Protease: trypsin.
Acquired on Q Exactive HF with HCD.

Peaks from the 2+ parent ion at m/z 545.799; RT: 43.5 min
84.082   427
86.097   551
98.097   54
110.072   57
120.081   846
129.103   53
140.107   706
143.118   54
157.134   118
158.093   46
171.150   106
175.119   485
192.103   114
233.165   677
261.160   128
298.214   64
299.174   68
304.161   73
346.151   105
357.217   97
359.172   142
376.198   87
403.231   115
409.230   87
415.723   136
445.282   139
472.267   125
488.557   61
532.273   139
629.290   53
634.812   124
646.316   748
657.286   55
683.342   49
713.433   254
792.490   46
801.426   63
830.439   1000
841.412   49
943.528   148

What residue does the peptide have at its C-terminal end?
The residue is arginine (R).

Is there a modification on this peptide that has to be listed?
Yes, the following: propionylation on K3.

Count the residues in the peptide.
It has 8 residues.

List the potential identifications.
FLK(+56.03)NEVER
Match confidence: 90%

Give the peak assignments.
86.097 → Imm-L/I
120.081 → Imm-F
158.093 → y1-NH3
175.119 → y1
233.165 → a2
261.160 → b2
298.214 → int. LK(+56.03)
299.174 → int. K(+56.03)N
304.161 → y2
403.231 → y3
415.723 → y6++
445.282 → b3
472.267 → y7++
532.273 → y4
629.290 → y5-NH3
646.316 → y5
830.439 → y6
943.528 → y7